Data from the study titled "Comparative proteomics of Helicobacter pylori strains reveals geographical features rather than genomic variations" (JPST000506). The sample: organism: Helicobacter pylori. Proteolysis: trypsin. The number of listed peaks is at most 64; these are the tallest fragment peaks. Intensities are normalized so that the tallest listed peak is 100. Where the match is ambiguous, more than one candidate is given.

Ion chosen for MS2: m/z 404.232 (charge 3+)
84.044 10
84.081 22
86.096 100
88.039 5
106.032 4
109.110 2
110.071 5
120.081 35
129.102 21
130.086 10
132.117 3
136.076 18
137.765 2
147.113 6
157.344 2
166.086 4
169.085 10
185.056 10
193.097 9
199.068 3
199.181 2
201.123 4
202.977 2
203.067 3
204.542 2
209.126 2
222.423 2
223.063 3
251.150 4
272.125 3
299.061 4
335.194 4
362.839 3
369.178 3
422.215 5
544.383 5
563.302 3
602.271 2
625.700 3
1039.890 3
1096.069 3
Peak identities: 84.081 = K-NH3 immonium; 86.096 = L/I immonium; 88.039 = D immonium; 110.071 = H immonium; 129.102 = y1-H2O+; 130.086 = y1-NH3+; 147.113 = y1+; 251.150 = b2+; 335.194 = y3+; 422.215 = b4+; 563.302 = y5+
Rank 1: IHNGLLDLSTK
Confidence: firm
Mods: none
Elemental formula: C53H91N15O17
Intensity explained: 54%
Bonds covered: 5 of 10